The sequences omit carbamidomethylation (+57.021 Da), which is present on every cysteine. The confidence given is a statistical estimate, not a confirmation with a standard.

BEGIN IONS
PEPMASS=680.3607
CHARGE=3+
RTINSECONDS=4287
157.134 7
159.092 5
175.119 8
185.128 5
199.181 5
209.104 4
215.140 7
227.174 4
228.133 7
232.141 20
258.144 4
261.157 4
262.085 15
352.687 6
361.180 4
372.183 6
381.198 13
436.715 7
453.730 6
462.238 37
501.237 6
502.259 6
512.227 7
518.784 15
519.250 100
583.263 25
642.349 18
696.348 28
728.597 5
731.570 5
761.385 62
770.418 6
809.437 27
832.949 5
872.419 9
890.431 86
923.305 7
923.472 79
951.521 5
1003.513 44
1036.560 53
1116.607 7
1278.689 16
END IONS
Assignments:
ion	m/z
y(1)	175.119
y(2)	232.141
y(3)	361.180
y(5)	519.250
y(6)	761.385
y(6)++	381.198
y(7)	890.431
y(8)	1003.513
y(8)++	502.259
y(9)	1116.607
y(14)++	832.949
b(2)	262.085
b(4)	512.227
b(5)	583.263
b(6)	696.348
b(7)	809.437
b(8)	923.472
b(9)	1036.560
b(9)++	518.784
b(11)	1278.689
y(5)-H2O	501.237
y(7)-H2O	872.419
y(7)-H2O++	436.715
b(8)-NH3++	453.730
int AI-CO	157.134
int AI	185.128
int IL-CO	199.181
int HA	209.104
int IL	227.174
int LN	228.133
Possible identities:
1) TCLHAILNILEK[GG]GTEGR - secure
Monoisotopic mass: 2038.0630 Da
Source protein: MKIAA0225 protein (Nup205, Q6ZQG1)
Protein positions: 1090-1106
Observed mass: 2038.060 Da
Order not fixed by the main ion series: T1-C2, G13-T14

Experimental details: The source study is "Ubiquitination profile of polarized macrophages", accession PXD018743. The origin of the sample is Mus musculus. Sample details: material: macrophages; treatment: interleukin-4; extract: K-ε-GG ubiquitin remnant peptide enrichment. Enzyme used for proteolysis: trypsin. Spectra were acquired by HCD fragmentation; the instrument was Q Exactive.